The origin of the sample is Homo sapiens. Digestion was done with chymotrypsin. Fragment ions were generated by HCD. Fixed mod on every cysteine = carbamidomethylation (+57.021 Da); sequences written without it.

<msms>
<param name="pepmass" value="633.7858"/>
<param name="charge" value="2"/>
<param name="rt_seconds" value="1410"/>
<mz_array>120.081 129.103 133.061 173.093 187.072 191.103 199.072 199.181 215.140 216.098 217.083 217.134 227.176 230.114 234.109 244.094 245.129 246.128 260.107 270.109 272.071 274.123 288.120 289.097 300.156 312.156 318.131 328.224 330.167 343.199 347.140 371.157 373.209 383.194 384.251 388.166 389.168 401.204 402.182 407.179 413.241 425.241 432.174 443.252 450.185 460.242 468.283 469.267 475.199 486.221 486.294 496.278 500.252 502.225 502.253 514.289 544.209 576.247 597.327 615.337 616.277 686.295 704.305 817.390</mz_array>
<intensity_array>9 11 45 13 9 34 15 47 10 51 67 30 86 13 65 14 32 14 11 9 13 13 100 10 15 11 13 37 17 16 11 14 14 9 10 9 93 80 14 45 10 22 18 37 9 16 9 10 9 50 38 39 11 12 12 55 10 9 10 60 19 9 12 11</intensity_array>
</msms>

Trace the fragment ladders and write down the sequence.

Precursor (2+) at m/z 633.7858: neutral mass 1265.557 Da.

The y ladder begins at 19.018 (water plus a proton) and is read from the C-terminus:
y1 133.061: +114.043 = N
y2 234.109: +101.048 = T
y4 450.185: +216.076 = a gap that could be D + T, or E + S
The last y ion falls 816.38 short of MH+, which corresponds to an unresolved gap

From the N-terminus, the b series, with one proton (1.007) as its origin:
b2 216.098: +215.091 = a gap that could be N + T, or Q + S
b3 347.140: +131.042 = M
b4 475.199: +128.059 = Q
b5 576.247: +101.048 = T
b6 704.305: +128.058 = Q
b7 817.390: +113.085 = L/I

Result: (215.091 Da)MQTQL(216.076 Da)TN, incomplete where a mass is shown. L is written for L/I.

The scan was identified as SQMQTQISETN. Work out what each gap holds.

SQ accounts for the 215.091 gap (calc. 215.091).
SE accounts for the 216.076 gap (calc. 216.075).
Peptide mass: 1265.556 Da (calculated).

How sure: 99%
Assignments:
y1+: 133.061
b2-NH3+: 199.072
b2+: 216.098
y2-NH3+: 217.083
y2+: 234.109
int ISE-H2O: 312.156
int SET: 318.131
int ISE: 330.167
int TQI: 343.199
b3+: 347.140
int QMQ: 388.166
y4-H2O+: 432.174
y4+: 450.185
b4+: 475.199
b5+: 576.247
b6-H2O+: 686.295
b6+: 704.305
b7+: 817.390